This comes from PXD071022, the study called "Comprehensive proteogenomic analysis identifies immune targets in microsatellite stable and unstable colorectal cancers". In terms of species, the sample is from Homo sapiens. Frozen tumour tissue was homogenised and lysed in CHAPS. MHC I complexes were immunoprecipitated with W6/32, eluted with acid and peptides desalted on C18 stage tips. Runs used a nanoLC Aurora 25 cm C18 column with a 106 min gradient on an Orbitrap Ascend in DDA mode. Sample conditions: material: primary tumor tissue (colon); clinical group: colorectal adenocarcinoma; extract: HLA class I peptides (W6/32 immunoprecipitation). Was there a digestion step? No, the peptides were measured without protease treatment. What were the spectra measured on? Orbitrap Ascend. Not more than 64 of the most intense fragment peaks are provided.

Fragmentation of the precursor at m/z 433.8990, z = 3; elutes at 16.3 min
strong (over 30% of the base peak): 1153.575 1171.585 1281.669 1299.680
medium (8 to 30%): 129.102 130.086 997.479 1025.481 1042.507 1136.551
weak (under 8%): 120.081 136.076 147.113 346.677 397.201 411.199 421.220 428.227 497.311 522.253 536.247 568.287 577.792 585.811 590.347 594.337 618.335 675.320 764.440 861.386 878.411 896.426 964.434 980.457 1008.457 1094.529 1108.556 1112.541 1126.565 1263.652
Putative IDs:
* RTYDREGFKK (secure, 99%)
Chemical formula: C57H90N18O17 | Precursor error: +1.6 ppm | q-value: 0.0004 | Precursor neutral mass: 1298.675 Da | Stretches of unproven order: R1-Y3
Assigned peaks: 1299.680 precursor | 1153.575 b9 | 997.479 a8 | 129.102 y1-H2O | 1025.481 b8 | 1136.551 b9-NH3 | 130.086 y1-NH3 | 536.247 b4 | 147.113 y1 | 878.411 b7 | 120.081 imm(F) | 861.386 b7-NH3 | 428.227 precursor-NH3 3+ | 764.440 y6 | 1008.457 b8-NH3 | 136.076 imm(Y) | 346.677 b5 2+ | 411.199 b6 2+ | 675.320 b5-NH3 | 421.220 b3 | 568.287 b9-H2O 2+